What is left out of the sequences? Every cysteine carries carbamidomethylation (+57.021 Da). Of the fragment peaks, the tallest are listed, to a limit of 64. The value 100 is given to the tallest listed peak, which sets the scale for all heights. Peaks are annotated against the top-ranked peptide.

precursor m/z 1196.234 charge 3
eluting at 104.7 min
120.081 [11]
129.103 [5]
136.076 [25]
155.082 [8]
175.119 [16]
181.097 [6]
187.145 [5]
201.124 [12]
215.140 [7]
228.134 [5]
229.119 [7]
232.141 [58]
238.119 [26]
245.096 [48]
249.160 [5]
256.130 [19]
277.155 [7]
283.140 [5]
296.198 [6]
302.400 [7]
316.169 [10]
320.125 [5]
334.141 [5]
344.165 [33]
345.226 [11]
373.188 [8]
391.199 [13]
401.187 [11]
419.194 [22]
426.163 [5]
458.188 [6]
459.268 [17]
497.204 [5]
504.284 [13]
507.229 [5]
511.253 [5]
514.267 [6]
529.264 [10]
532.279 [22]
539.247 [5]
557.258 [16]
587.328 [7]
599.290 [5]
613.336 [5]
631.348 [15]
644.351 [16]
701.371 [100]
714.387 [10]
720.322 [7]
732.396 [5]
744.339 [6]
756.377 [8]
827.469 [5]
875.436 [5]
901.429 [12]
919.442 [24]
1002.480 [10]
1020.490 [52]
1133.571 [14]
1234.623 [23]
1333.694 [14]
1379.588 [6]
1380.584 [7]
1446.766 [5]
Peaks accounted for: 175.119 is y1, 232.141 is y2, 345.226 is y3, 459.268 is y4, 587.328 is y5, 644.351 is y6, 701.371 is y7, 919.442 is y8, 1020.490 is y9, 1133.571 is y10, 1234.623 is y11, 1333.694 is y12, 1446.766 is y13, 229.119 is b2, 458.188 is b5, 557.258 is b6, 720.322 is b7, 1379.588 is b12, 1002.480 is y9-H2O, 539.247 is b6-H2O, 201.124 is a2, 529.264 is a6, 155.082 is int. PG, 187.145 is int. TI-CO, 215.140 is int. TI, 228.134 is int. NI, 238.119 is int. PGT-H2O, 245.096 is int. PM(+15.99), 249.160 is int. YI-CO, 256.130 is int. PGT, 277.155 is int. YI, 320.125 is int. TW(+31.99), 334.141 is int. GFE, 344.165 is int. PM(+15.99)V, 401.187 is int. M(+15.99)VPG, 419.194 is int. PGTY, 497.204 is int. YGFE, 507.229 is int. YPM(+15.99)V, 532.279 is int. PGTYI, 599.290 is int. PM(+15.99)VPGT, 631.348 is int. PGTYIV, 120.081 is immonium F, 136.076 is immonium Y, 1380.584 is b12 iso1
Peptide: DLGDGVYGFEYYPM(+15.99)VPGTYIVTITW(+31.99)GGQNIGR
Est. probability: 0.75
Not ruled out: DLGDGVYGFEYYPMVP(+15.99)GTYIVTITW(+31.99)GGQNIGR, probability 0.15
The peaks do not settle the modification site.
Protein: Filamin-A (FLNA, P21333)

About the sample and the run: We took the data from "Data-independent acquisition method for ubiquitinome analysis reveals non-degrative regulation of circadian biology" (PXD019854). Sample organism: Homo sapiens. Sample details: strain: U2OS; material: cells; treatment: MG132 (proteasome inhibitor); dose: 10 µM; time: 4 h; medium: DMEM with 10% fetal bovine serum; extract: diGly (K-ε-GG) antibody enrichment; fraction: pool P1. Digested with trypsin. Which instrument and fragmentation? Q Exactive and HCD.